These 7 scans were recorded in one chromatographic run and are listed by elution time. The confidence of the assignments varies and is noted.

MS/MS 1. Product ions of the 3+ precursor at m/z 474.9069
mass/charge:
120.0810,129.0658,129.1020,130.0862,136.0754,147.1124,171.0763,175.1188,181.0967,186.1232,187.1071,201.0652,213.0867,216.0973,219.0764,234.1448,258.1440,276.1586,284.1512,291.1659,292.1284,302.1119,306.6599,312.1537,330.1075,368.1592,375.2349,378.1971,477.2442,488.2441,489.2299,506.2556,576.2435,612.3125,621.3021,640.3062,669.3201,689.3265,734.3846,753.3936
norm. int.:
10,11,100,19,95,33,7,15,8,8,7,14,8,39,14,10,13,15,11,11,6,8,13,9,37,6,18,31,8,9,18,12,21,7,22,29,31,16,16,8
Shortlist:
1. SGKGFYIYQSGSK at M+1 [very strong]
Molecular formula: C65H96N16O20
Source protein: Trifunctional enzyme subunit alpha, mitochondrial (Hadha, Q64428)
Measured neutral mass: 1421.699 Da (M+1 peak)
Peaks accounted for:
147.11,y1 +K
234.14,y2 +S
291.17,y3 +G
378.20,y4 +S
506.26,y5 +Q
669.32,y6 +Y
477.24,b5
640.31,b6 +Y
753.39,b7 +I
129.10,y1-18
130.09,y1-17
488.24,y5-18
489.23,y5-17
612.31,a6
186.12,GK internal
216.10,QS internal
292.13,YQ internal
368.16,GFY internal
120.08,immonium F
136.08,immonium Y

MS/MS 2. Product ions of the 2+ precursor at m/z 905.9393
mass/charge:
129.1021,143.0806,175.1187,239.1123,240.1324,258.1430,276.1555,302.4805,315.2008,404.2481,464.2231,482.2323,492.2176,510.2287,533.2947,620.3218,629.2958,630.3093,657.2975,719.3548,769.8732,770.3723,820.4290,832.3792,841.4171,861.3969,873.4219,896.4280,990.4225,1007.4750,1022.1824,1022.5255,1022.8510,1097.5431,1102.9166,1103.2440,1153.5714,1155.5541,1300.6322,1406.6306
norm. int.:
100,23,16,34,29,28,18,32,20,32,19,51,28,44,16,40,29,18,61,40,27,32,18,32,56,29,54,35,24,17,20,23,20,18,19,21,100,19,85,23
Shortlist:
1. AAETHFGFETVSEKEK at M+1 [very strong]
Molecular formula: C80H120N20O28
Measured neutral mass: 1809.864 Da (M+1 peak)
Peaks accounted for:
276.16,y2 +EK
404.25,y3 +K
533.29,y4 +E
620.32,y5 +S
820.43,y7 +TV
1153.57,y10 +GFE
1300.63,y11 +F
719.35,y12^2 +H
769.87,y13^2 +T
143.08,b2 +AA
510.23,b5 +ETH
657.30,b6 +F
861.40,b8 +GF
990.42,b9 +E
1406.63,b13
832.38,b15^2 +KE
129.10,y1-18
258.14,y2-18
492.22,b5-18
482.23,a5
896.43,p-18^2
239.11,TH internal
770.37,y13^2+i

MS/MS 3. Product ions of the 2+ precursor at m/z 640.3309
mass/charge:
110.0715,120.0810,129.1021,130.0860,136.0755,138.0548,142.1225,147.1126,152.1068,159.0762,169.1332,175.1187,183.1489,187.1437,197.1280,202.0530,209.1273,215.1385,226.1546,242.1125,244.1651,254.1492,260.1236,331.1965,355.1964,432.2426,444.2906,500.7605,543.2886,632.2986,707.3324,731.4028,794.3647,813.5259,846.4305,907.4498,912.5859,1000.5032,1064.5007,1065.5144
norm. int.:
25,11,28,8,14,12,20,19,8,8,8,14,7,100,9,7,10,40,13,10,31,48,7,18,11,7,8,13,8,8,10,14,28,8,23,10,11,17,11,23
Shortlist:
1. LTGTLSGW[+31.9898]TSPK [strong]
Molecular formula: C56H90N14O20
Source protein: Aconitate hydratase, mitochondrial (Aco2, Q9ER34)
Measured neutral mass: 1278.647 Da
Peaks accounted for:
147.11,y1 +K
244.17,y2 +P
331.20,y3 +S
432.24,y4 +T
707.33,y6 +GW[+31.9898]
794.36,y7 +S
907.45,y8 +L
1065.51,y10 +GT
215.14,b2 +LT
129.10,y1-18
130.09,y1-17
226.15,y2-18
632.30,y5-18
197.13,b2-18
254.15,b3-18
355.20,b4-18
187.14,a2
159.08,TG internal
242.11,TGT-18 internal
260.12,TGT internal

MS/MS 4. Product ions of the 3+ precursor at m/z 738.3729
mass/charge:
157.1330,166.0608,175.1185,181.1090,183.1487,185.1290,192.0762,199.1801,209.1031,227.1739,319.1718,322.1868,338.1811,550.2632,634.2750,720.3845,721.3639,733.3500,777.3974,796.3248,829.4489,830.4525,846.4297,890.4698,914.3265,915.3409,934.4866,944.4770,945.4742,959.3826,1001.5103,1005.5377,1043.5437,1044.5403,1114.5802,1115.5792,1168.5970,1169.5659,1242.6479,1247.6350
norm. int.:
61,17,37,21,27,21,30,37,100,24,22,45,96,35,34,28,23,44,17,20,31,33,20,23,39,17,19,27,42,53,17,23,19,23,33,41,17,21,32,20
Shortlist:
1. ERPNLPC[+125.0477]TVTQLVAEDGSR at M+3 [strong]
Molecular formula: C92H152N28O33S
Source protein: TraB domain containing (Trabd, A0ABK0M1Y9)
Measured neutral mass: 2212.097 Da (M+3 peak)
Peaks accounted for:
175.12,y1 +R
319.17,y3 +GS
634.28,y6 +AED
733.35,y7 +V
846.43,y8 +L

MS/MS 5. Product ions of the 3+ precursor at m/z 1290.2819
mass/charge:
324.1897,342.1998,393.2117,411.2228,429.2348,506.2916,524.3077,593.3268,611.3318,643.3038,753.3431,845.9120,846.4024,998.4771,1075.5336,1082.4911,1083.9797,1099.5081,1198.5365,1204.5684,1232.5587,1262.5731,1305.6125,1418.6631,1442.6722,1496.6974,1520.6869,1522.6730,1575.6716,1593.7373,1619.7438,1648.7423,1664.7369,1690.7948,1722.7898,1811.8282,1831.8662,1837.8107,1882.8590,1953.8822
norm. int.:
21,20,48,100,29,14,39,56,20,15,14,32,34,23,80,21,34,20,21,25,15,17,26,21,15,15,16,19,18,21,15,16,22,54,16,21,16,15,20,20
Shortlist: not identified
Measured neutral mass: 3867.824 Da

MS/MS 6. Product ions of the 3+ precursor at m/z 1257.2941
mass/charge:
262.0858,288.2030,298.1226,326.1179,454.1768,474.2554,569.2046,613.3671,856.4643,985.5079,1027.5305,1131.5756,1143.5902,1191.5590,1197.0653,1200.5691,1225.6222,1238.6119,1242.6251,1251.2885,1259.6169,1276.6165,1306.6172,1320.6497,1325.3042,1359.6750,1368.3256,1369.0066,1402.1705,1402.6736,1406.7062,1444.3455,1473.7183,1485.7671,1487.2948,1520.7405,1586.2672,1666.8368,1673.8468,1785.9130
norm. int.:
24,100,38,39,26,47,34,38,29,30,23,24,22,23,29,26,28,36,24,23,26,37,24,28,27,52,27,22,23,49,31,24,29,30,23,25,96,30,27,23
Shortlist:
1. GLQDAGQ[+0.9840]GAPAHAGLAELGHMLAQTLQGLESQGINTGR at M+1 [very weak]
2. GLQDAGQGAPAHAGLAELGHMLAQTLQGLESQGINTGR at M+2 [very weak]
3. GLQ[+0.9840]DAGQGAPAHAGLAELGHMLAQTLQGLESQGINTGR at M+1 [very weak]
The extra dalton could be deamidation or an isotope peak.
Measured neutral mass: 3768.860 Da (M+1 peak)
Peaks accounted for (first sequence):
1131.58,y11
1259.62,y12 +Q
1785.91,y17
1027.53,y19^2 +HM
1485.77,y29^2
1242.63,y12-17
1251.29,p-17^3

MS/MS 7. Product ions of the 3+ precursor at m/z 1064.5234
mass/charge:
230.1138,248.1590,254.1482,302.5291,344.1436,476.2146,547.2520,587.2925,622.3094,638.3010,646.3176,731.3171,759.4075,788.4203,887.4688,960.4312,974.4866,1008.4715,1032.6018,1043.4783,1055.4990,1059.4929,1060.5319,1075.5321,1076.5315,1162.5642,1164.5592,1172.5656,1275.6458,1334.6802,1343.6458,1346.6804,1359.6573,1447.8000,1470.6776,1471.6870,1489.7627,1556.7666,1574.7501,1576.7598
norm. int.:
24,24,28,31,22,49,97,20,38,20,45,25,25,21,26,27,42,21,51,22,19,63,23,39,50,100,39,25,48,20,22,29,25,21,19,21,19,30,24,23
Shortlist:
1. TEDSGLQTQVIAAATQC[+125.0477]ALSTSQLVAC[+125.0477]TK at M+3 [very strong]
Molecular formula: C133H222N36O50S2
Measured neutral mass: 3190.548 Da (M+3 peak)
Peaks accounted for:
248.16,y2 +TK
476.21,y3 +C[+125.0477]
547.25,y4 +A
646.32,y5 +V
759.41,y6 +L
887.47,y7 +Q
974.49,y8 +S
1075.53,y9 +T
1162.56,y10 +S
1275.65,y11 +L
1346.68,y12 +A
1574.75,y13 +C[+125.0477]
731.32,b7
960.43,b9 +TQ
1059.49,b10 +V
1172.57,b11 +I
1556.77,y13-18
230.11,QT internal
1076.53,y9+i

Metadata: Source organism: Rattus norvegicus. Sample details: material: cardiac mitochondria; treatment: ex vivo ischemia-reperfusion; medium: hyperglycemic Krebs-Henseleit buffer. Digestion enzyme: trypsin. Instrument | Q Exactive HF.